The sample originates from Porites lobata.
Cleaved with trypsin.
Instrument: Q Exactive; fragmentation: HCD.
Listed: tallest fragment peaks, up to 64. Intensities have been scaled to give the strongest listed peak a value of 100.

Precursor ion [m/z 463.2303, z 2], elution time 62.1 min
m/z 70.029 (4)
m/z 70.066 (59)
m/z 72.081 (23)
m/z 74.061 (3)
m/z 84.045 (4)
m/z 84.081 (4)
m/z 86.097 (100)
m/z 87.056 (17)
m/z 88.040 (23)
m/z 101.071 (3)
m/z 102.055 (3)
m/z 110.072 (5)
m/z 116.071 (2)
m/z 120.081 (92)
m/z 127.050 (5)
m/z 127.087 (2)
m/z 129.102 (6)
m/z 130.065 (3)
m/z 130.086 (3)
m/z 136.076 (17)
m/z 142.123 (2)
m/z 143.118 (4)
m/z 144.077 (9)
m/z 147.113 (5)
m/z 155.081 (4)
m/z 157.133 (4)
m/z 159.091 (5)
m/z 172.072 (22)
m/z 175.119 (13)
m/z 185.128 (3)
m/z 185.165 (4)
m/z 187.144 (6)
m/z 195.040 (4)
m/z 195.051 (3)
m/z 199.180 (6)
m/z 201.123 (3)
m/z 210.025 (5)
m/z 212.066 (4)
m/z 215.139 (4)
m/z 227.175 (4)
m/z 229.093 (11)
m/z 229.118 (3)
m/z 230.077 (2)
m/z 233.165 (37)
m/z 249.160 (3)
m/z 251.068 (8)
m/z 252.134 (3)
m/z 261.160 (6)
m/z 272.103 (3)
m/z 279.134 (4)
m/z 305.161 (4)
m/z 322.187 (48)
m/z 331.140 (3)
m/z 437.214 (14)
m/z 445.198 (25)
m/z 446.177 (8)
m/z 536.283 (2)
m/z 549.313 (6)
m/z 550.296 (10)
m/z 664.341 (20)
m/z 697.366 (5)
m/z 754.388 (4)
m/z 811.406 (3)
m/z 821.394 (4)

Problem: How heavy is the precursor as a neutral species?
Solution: 924.446 Da, where the mass equals 2 times (m/z − 1.00728).

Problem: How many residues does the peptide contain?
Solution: Its length is 8 residues.

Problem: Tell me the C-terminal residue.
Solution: The residue is arginine (R).

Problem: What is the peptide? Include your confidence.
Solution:
#1 NGGFLDFR (confident)

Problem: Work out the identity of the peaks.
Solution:
imm(L/I) 86.097
a1 87.056
imm(D) 88.040
imm(F) 120.081
a2 144.077
b2 172.072
y1 175.119
int LD-CO 201.123
b3-NH3 212.066
b3 229.093
int LD 229.118
int FL-CO 233.165
int FL 261.160
y2-NH3 305.161
y2 322.187
y3 437.214
y4 550.296
y5 697.366
y6 754.388
y7 811.406

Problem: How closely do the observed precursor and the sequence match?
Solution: Calculation gives m/z 463.2300, hence an error of +0.7 ppm.